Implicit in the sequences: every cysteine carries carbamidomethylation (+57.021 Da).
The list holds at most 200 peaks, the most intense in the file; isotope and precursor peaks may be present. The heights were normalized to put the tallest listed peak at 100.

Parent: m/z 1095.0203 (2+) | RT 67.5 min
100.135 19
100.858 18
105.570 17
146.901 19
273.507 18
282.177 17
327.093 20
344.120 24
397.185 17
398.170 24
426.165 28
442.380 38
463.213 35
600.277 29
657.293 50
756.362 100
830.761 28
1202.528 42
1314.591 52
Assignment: NGDGVLGYVLCIGDVGHNDSK [90%]
Theoretical neutral mass: 2188.0219 Da
Error: +1.9 ppm
Precursor neutral mass: 2188.026 Da
Fragment assignments:
327.093  b(4)-NH3
344.120  b(4)
426.165  b(5)-NH3
463.213  y(4)
600.277  y(5)
657.293  y(6)
756.362  y(7)

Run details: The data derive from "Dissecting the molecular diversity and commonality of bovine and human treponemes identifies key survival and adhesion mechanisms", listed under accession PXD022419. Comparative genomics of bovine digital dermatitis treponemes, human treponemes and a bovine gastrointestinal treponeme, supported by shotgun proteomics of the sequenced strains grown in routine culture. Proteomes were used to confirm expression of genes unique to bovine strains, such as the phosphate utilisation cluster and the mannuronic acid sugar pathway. The peptides come from proteins digested with trypsin. MS/MS acquired on Q Exactive.